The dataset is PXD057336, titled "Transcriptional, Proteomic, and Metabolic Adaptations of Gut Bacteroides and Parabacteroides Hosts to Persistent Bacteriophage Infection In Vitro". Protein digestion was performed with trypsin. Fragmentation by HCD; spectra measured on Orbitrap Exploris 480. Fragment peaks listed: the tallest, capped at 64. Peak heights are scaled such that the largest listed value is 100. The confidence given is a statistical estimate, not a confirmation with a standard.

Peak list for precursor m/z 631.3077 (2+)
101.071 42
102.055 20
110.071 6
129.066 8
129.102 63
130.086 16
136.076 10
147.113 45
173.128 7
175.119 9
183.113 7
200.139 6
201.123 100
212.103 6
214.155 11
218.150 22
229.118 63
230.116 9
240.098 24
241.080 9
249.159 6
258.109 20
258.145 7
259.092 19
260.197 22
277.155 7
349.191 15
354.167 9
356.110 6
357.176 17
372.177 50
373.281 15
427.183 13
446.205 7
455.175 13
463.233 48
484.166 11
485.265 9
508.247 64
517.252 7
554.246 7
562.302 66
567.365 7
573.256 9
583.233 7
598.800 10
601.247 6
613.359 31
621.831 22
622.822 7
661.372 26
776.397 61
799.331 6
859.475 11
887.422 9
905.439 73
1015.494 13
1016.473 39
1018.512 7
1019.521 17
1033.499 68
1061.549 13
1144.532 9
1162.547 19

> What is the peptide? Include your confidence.
VEQEDVVNMAK
Confidence: 99%
Other possibilities: none in contention

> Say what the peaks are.
147.113  y1
218.150  y2
349.191  y3
463.233  y4
562.302  y5
661.372  y6
776.397  y7
905.439  y8
1033.499  y9
517.252  y9 2+
1162.547  y10
229.118  b2
357.176  b3
601.247  b5
129.102  y1-H2O
130.086  y1-NH3
200.139  y2-H2O
446.205  y4-NH3
887.422  y8-H2O
1015.494  y9-H2O
1016.473  y9-NH3
508.247  y9-H2O 2+
1144.532  y10-H2O
573.256  y10-NH3 2+
583.233  b5-H2O
201.123  a2
230.116  EQ-CO internal
240.098  EQ-H2O internal
258.109  EQ internal
101.071  imm. Q
102.055  imm. E

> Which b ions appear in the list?
b2, b3 and b5.